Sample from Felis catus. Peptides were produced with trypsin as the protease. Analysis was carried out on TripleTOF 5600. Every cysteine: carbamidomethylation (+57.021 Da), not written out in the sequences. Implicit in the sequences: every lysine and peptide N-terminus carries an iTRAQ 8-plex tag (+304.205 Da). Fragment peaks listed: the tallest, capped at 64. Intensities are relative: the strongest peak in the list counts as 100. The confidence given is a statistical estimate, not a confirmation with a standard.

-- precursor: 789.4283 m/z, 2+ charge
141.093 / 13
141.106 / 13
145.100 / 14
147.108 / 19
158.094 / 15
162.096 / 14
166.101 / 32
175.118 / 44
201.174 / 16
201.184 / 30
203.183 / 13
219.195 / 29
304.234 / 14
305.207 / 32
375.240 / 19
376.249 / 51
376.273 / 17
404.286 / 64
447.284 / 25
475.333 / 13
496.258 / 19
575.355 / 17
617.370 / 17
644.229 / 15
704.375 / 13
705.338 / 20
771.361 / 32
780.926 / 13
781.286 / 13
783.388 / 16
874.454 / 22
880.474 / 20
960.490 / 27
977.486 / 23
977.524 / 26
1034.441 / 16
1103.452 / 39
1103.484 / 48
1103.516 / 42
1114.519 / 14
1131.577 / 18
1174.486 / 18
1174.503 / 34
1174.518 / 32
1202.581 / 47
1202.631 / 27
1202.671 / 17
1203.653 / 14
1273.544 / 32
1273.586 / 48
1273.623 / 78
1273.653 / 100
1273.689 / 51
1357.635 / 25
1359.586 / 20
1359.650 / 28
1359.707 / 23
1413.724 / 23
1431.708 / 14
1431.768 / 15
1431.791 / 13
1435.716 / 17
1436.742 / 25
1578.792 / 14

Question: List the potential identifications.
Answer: AAQEQELESLR
Estimated confidence: almost certain

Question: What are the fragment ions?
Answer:
y1	175.118
y3	375.240
y5	617.370
y7	874.454
y9	1131.577
y10	1202.581
b1	376.249
b2	447.284
b3	575.355
b4	704.375
y1-NH3	158.094
y9-NH3	1114.519
b9-NH3	1273.623
precursor-NH3(2+)	780.926

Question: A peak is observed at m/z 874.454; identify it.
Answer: The identity of the m/z 874.454 peak is y7: the last 7 residues (QELESLR), charge 1+.